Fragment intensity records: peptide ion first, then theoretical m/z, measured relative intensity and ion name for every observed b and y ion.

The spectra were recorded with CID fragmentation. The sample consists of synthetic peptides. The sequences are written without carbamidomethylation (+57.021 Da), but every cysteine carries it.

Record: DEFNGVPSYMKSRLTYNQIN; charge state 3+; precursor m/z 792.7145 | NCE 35
[
245.077=0.050 <b2>
246.145=0.020 <y2>
374.203=0.030 <y3>
392.145=0.050 <b3>
488.246=0.040 <y4>
506.188=0.040 <b4>
554.791=0.020 <y9(2+)>
563.210=0.050 <b5>
618.838=0.040 <y10(2+)>
634.784=0.020 <b11(2+)>
651.310=0.030 <y5>
662.278=0.230 <b6>
678.300=0.070 <b12(2+)>
684.359=0.110 <y11(2+)>
752.357=0.040 <y6>
756.351=0.080 <b13(2+)>
759.331=0.040 <b7>
765.890=0.100 <y12(2+)>
809.406=0.020 <y13(2+)>
812.893=0.080 <b14(2+)>
846.363=0.010 <b8>
857.933=1.000 <y14(2+)>
863.417=0.050 <b15(2+)>
865.441=0.010 <y7>
907.467=0.140 <y15(2+)>
935.978=0.390 <y16(2+)>
944.949=0.180 <b16(2+)>
992.999=0.430 <y17(2+)>
1001.970=0.080 <b17(2+)>
1009.426=0.050 <b9>
1021.543=0.010 <y8>
1065.999=0.940 <b18(2+)>
1108.575=0.020 <y9>
1122.541=0.830 <b19(2+)>
1140.467=0.020 <b10>
1236.670=0.010 <y10>
1355.594=0.020 <b12>
]

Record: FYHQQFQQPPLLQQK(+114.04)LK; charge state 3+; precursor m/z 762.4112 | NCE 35
[
426.195=0.010 <b6(2+)>
436.272=0.010 <y6(2+)>
448.198=0.030 <b3>
490.225=0.050 <b7(2+)>
502.335=0.040 <y3>
541.340=0.050 <y8(2+)>
554.254=0.130 <b8(2+)>
576.257=0.030 <b4>
589.866=1.000 <y9(2+)>
602.780=0.040 <b9(2+)>
630.393=0.060 <y4>
651.307=0.020 <b10(2+)>
653.896=0.040 <y10(2+)>
704.315=0.060 <b5>
707.849=0.070 <b11(2+)>
717.925=0.040 <y11(2+)>
791.459=0.030 <y12(2+)>
828.420=0.030 <b13(2+)>
851.383=0.050 <b6>
855.489=0.020 <y13(2+)>
871.536=0.100 <y6>
892.449=0.030 <b14(2+)>
919.518=0.040 <y14(2+)>
979.442=0.080 <b7>
984.620=0.040 <y7>
988.047=0.030 <y15(2+)>
1013.518=0.020 <b15(2+)>
1070.060=0.080 <b16(2+)>
1081.673=0.130 <y8>
1107.501=0.410 <b8>
1178.726=0.250 <y9>
]

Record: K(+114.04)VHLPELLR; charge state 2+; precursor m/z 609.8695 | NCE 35
[
175.119=0.020 <y1>
288.203=0.020 <y2>
296.682=0.020 <b4(2+)>
314.195=0.080 <y5(2+)>
342.214=0.140 <b2>
401.287=0.140 <y3>
439.266=0.180 <y7(2+)>
466.272=0.020 <b7(2+)>
479.272=0.150 <b3>
488.801=0.030 <y8(2+)>
522.814=0.010 <b8(2+)>
530.330=0.030 <y4>
592.357=0.800 <b4>
627.382=1.000 <y5>
740.466=0.340 <y6>
818.452=0.100 <b6>
877.525=0.760 <y7>
931.536=0.030 <b7>
976.594=0.040 <y8>
1044.620=0.090 <b8>
]

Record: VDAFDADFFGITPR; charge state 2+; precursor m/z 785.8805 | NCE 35
[
272.172=0.190 <y2>
286.140=0.040 <b3>
373.219=1.000 <y3>
433.208=0.040 <b4>
486.303=0.090 <y4>
543.325=0.540 <y5>
548.235=0.080 <b5>
619.272=0.090 <b6>
643.314=0.030 <y11(2+)>
678.833=0.040 <y12(2+)>
690.393=0.390 <y6>
734.299=0.120 <b7>
837.462=0.270 <y7>
881.368=0.190 <b8>
952.489=0.390 <y8>
1023.526=0.280 <y9>
1028.436=0.280 <b9>
1085.457=0.110 <b10>
1138.553=0.350 <y10>
1198.542=0.980 <b11>
1285.621=0.090 <y11>
1299.589=0.220 <b12>
1356.658=0.020 <y12>
]

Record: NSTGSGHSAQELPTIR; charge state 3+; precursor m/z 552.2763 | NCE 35
[
202.082=0.082 <b2>
243.655=0.061 <y4(2+)>
303.130=0.020 <b3>
428.748=0.041 <y7(2+)>
464.199=0.061 <b10(2+)>
486.303=0.755 <y4>
528.721=0.224 <b11(2+)>
576.312=0.122 <y10(2+)>
585.263=0.306 <b12(2+)>
599.388=0.082 <y5>
604.823=0.020 <y11(2+)>
648.339=0.041 <y12(2+)>
676.849=0.449 <y13(2+)>
727.373=1.000 <y14(2+)>
728.430=0.204 <y6>
770.889=0.041 <y15(2+)>
856.489=0.020 <y7>
]

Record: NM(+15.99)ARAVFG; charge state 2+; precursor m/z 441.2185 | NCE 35
[
223.108=0.670 <y2>
245.116=0.020 <b4(2+)>
262.086=0.170 <b2>
322.176=0.050 <y3>
330.168=0.170 <b6(2+)>
333.123=0.030 <b3>
384.197=0.040 <y7(2+)>
393.213=0.050 <y4>
403.703=0.910 <b7(2+)>
489.224=0.040 <b4>
549.314=0.050 <y5>
560.261=0.040 <b5>
620.352=0.320 <y6>
659.329=1.000 <b6>
]